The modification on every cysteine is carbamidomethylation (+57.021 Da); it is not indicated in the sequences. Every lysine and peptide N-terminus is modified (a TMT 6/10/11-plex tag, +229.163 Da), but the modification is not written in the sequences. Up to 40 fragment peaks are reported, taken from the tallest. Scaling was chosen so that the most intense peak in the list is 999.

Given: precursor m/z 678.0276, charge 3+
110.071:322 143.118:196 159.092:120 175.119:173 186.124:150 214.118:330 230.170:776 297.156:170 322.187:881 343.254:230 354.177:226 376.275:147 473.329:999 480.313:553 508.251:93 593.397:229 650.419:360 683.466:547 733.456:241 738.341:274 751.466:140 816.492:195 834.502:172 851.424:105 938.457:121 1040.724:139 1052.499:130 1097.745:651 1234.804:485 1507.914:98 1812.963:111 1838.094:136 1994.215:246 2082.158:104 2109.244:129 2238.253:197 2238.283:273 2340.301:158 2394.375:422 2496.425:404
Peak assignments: 175.12 = y1 +R | 322.19 = y2 +F | 508.25 = y4 +AD | 738.34 = y6 +TE | 851.42 = y7 +L | 938.46 = y8 +S | 1052.50 = y9 +N | 343.25 = b1 +L | 480.31 = b2 +H | 593.40 = b3 +L | 650.42 = b4 +G | 751.47 = b5 +T | 733.46 = b5-H2O | 834.50 = b6-H2O | 110.07 = immonium H | 230.17 = tag ion
What it could be: {"LHLGTTQNSLTEADFR": "99%"}
Modified residues: only the fixed ones; Mass error: +1.1 ppm; Explained intensity: 42%; Protein: Vacuolar protein sorting-associated protein 4B (VPS4B, O75351); Protein's organism: Homo sapiens

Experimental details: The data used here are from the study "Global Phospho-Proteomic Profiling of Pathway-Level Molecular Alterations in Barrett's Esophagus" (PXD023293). The sample was prepared from Homo sapiens. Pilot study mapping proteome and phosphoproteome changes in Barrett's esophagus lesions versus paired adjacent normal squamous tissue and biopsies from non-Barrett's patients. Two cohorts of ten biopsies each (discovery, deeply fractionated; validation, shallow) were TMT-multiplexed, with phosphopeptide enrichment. Sample conditions: material: esophageal biopsy; multiplexed: Barrett's esophagus, paired adjacent normal and non-Barrett's control biopsies. Protease for the digest: trypsin. Data were collected on Q Exactive HF-X. The peak lists were processed by MaxQuant, which moves fragments of known charge to their 1+ m/z.